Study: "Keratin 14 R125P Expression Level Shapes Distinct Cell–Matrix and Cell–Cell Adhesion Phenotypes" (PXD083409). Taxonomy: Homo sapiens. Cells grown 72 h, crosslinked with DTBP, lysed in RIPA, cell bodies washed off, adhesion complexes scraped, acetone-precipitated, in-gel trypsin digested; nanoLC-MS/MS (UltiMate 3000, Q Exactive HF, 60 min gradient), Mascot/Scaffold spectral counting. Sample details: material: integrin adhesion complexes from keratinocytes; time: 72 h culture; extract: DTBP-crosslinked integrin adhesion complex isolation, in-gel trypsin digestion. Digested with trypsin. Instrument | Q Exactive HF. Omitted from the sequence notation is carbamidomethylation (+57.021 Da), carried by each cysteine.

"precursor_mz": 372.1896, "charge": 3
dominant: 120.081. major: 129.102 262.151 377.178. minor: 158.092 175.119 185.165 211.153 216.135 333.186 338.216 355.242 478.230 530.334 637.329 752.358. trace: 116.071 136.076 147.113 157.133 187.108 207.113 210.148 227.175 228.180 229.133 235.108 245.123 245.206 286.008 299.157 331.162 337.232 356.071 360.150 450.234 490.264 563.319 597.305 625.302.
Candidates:
- FSKDFLDSR [very high]
Modifications: none; Monoisotopic mass: 1113.5455 Da; Share of listed intensity explained: 65%; Cleavages seen: 7 of 8; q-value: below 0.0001; Protein: Protein Wnt-10a (WNT10A, Q9GZT5); Position in protein: 224-232; Organism: Homo sapiens
Annotation: 120.081 [immonium F] | 158.092 [y_1-NH3] | 175.119 [y_1] | 207.113 [a_2] | 216.135 [SK internal] | 235.108 [b_2] | 245.123 [y_2-NH3] | 262.151 [y_2] | 331.162 [SKD internal] | 360.150 [y_3-NH3] | 377.178 [y_3] | 450.234 [a_4] | 478.230 [b_4] | 490.264 [y_4] | 597.305 [a_5] | 625.302 [b_5] | 637.329 [y_5] | 752.358 [y_6]